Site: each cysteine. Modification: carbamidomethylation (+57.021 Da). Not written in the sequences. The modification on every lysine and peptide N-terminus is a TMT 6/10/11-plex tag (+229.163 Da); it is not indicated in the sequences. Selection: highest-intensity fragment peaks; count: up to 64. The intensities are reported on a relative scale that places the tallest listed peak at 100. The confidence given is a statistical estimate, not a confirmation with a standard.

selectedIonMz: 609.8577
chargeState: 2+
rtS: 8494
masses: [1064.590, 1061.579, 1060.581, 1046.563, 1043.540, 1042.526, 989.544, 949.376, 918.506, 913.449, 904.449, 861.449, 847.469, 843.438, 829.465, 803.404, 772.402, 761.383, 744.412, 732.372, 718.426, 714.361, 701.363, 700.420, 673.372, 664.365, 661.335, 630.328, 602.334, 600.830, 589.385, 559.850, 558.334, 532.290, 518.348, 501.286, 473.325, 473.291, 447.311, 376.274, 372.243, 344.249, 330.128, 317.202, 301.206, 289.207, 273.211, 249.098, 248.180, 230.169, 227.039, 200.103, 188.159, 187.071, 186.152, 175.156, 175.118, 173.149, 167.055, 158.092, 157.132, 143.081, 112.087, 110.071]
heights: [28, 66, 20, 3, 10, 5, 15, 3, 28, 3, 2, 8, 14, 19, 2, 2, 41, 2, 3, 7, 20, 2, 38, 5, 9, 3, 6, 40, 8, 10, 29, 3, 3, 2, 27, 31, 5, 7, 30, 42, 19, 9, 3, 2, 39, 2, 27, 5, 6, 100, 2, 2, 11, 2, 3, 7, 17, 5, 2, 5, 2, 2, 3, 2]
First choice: AAEEAAAK
How sure: 0.99
PTMs: only the fixed ones
Chemical formula: C47[13C]8H93N11[15N]2O17
Error: -1.1 ppm
Backbone bonds with an ion: 7 of 7
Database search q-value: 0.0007
Observed mass: 1217.701 Da
Order not fixed by the main ion series: none
Assignments: 230.169 is cleaved tag; 376.274 is y1; 772.402 is b6; 630.328 is b4; 301.206 is b1; 701.363 is b5; 501.286 is b3; 447.311 is y2; 589.385 is y4; 918.506 is y7; 518.348 is y3; 273.211 is a1; 718.426 is y5; 843.438 is b7; 372.243 is b2; 847.469 is y6; 673.372 is a5; 344.249 is a2; 602.334 is a4; 473.291 is a3; 700.420 is y5-H2O; 330.128 is int(AEE); 829.465 is y6-H2O; 143.081 is int(AA)

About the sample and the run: Material from Chlamydomonas reinhardtii was analysed. Recorded for this sample: method: TMT 6-plex, Q Exactive Plus. Proteolysis was carried out with trypsin. Ions fragmented via HCD.